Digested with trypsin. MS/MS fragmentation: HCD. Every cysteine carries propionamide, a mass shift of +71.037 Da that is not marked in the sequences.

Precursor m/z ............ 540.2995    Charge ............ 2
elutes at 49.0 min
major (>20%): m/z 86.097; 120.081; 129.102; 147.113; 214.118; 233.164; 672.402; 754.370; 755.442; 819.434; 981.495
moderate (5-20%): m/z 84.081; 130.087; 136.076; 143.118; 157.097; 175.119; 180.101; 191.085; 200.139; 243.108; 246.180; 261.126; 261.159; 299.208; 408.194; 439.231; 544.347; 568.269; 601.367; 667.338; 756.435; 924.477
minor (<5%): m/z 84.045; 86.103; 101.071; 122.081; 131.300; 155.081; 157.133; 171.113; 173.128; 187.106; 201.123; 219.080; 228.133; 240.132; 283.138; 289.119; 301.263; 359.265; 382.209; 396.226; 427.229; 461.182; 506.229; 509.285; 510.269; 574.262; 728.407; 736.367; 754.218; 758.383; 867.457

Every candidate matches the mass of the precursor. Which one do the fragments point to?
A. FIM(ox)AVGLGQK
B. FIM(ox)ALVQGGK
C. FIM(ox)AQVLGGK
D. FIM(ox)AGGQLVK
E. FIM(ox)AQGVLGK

(D)

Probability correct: 0.99
Assignments: 147.11 y1; 246.18 y2; 359.27 y3; 544.35 y5; 601.37 y6; 672.40 y7; 819.43 y8; 261.16 b2; 408.19 b3; 129.10 y1-H2O; 130.09 y1-NH3; 755.44 y8-CH4SO; 233.16 a2; 191.09 int. M(ox)A-CO; 219.08 int. M(ox)A; 243.11 int. GGQ; 261.13 int. IM(ox); 84.05 immonium Q-NH3; 84.08 immonium K-NH3; 86.10 immonium L/I; 101.07 immonium Q; 120.08 immonium F